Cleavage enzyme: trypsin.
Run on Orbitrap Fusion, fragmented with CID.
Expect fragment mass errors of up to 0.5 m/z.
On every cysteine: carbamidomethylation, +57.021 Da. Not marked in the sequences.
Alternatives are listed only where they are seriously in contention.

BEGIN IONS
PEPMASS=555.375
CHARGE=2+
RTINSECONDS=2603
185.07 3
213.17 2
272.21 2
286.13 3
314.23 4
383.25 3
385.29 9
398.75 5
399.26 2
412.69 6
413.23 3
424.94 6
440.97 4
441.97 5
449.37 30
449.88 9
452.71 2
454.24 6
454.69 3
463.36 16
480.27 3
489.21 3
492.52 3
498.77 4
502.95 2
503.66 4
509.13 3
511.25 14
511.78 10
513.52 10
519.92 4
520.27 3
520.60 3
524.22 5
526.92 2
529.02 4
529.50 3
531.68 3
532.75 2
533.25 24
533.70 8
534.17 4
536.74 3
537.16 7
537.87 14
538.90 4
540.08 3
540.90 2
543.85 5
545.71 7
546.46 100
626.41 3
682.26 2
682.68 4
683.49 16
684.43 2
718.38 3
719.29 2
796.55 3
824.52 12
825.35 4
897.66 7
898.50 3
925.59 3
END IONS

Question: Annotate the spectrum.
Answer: 385.29 is y3 | 513.52 is y4 | 626.41 is y5 | 683.49 is y6 | 796.55 is y7 | 897.66 is y8 | 449.37 is y8(2+) | 213.17 is b2 | 314.23 is b3 | 546.46 is p-H2O(2+) | 684.43 is y6+i | 898.50 is y8+i

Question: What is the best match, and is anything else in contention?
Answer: LVTLGIKPIR 0.99